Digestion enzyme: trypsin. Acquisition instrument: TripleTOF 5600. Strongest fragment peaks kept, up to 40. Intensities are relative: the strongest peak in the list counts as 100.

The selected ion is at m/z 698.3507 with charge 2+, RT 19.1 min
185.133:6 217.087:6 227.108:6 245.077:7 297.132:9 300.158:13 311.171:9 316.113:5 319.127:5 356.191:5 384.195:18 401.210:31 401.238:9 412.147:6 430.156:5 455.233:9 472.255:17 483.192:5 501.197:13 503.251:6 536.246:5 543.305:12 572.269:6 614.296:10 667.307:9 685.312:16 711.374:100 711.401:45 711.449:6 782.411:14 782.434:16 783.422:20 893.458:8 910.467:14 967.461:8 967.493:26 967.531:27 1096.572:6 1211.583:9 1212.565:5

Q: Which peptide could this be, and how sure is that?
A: LADEGQAPAAAPER (99%)

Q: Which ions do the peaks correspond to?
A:
- y7, 711.374
- y3, 401.210
- y10, 967.493
- y3-NH3, 384.195
- y4, 472.255
- b7, 685.312
- y8, 782.411
- y9, 910.467
- b3, 300.158
- y5, 543.305
- b6, 614.296
- y4-NH3, 455.233
- int APAA, 311.171
- b7-H2O, 667.307
- y12, 1211.583
- y9-NH3, 893.458
- int DE, 245.077
- y11, 1096.572
- b2, 185.133
- int PE, 227.108
- int ADE, 316.113
- y7++, 356.191
- int DEGQ, 430.156

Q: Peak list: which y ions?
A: y3, y4, y5, y7, y8, y9, y10, y11 and y12.